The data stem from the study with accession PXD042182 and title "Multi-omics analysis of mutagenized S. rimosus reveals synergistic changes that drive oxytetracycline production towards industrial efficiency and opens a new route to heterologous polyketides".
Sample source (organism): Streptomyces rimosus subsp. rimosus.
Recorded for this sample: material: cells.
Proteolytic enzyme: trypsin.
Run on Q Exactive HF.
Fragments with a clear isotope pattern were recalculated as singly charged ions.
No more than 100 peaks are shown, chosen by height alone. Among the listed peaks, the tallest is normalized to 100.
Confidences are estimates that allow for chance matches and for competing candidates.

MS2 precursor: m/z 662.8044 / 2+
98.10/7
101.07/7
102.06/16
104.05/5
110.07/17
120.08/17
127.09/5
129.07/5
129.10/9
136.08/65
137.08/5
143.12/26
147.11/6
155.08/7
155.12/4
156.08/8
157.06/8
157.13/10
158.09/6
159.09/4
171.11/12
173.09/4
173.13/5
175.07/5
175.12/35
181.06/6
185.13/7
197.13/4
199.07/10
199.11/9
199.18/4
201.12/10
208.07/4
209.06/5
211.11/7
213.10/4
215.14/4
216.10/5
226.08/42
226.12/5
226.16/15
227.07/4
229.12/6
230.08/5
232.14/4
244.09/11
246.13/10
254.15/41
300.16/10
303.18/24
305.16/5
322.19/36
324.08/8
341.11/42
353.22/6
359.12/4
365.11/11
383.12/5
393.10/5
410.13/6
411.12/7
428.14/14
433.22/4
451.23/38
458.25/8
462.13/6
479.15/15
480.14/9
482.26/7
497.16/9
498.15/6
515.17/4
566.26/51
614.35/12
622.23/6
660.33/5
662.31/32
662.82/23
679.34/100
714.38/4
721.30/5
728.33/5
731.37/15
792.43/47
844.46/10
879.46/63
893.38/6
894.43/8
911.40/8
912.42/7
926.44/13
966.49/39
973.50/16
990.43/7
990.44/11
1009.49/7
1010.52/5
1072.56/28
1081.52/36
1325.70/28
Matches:
* ENDSSIIDEFR (confident)
Mods: none; Monoisotopic mass: 1323.5943 Da; Precursor mass error: -0.0 ppm; Explained intensity: 47%; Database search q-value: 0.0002; From protein: Uncharacterized protein (SRIMR7_21585, A0ABY3Z4Q3); Residues: 400-410; Observed mass: 1323.594 Da
Ions assigned: a1 at 102.06, immonium F at 120.08, int SS-H2O at 157.06, y1-NH3 at 158.09, int SI-CO at 173.13, int SS at 175.07, y1 at 175.12, int SI at 201.12, a2 at 216.10, b2-H2O at 226.08, b2-NH3 at 227.07, int ID at 229.12, int ND at 230.08, b2 at 244.09, y2-NH3 at 305.16, y2 at 322.19, b3-H2O at 341.11, b3 at 359.12, b4-H2O at 428.14, y3-H2O at 433.22, y3 at 451.23, b5-H2O at 515.17, y4 at 566.26, y5 at 679.34, y6 at 792.43, y7 at 879.46, y8 at 966.49, y9 at 1081.52